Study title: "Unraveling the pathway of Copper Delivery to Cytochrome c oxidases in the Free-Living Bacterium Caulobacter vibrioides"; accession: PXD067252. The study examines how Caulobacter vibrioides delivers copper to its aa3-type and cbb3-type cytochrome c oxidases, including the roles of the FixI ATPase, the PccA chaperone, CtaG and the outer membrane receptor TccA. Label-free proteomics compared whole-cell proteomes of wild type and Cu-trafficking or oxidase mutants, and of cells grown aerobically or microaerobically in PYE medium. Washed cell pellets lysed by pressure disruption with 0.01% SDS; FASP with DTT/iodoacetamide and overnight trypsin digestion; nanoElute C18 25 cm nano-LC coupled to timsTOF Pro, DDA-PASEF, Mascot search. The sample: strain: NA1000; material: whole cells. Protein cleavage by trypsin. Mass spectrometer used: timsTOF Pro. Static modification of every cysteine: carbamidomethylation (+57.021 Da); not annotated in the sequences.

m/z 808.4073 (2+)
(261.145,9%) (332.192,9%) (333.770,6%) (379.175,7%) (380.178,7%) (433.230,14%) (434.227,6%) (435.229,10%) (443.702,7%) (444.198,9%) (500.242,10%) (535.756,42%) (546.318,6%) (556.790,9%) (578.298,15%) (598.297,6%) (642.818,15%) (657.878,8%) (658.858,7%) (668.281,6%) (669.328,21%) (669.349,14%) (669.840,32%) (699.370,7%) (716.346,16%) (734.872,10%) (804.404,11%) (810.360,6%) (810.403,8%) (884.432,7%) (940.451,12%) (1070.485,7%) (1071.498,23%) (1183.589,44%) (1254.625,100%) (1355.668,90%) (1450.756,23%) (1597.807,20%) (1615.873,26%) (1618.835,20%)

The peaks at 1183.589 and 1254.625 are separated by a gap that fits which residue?
Observed 71.036, residue mass 71.037, matched to alanine (A).

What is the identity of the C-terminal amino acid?
Glutamate, i.e. E.

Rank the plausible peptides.
ALFATHYHELATLE 0.99

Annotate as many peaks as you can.
261.145 is y2 | 332.192 is b3 | 433.230 is y4 | 535.756 is b9^2 | 546.318 is y5 | 598.297 is y10-18^2 | 642.818 is y11^2 | 669.328 is b12-18^2 | 716.346 is y12^2 | 734.872 is b13^2 | 804.404 is b7 | 1070.485 is b9 | 1183.589 is b10 | 1254.625 is b11 | 1355.668 is b12 | 1450.756 is b13-18

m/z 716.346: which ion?
m/z 716.346 is labelled y12^2, which refers to the last 12 residues (FATHYHELATLE), charge 2+.

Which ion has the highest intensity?
The peak at m/z 1254.625 is assigned to b11, which represents the first 11 residues (ALFATHYHELA), charge 1+.

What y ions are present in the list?
y2, y4, y5, y11 and y12.

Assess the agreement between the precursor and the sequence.
The calculated m/z comes out at 808.4094, for an error of -2.6 ppm.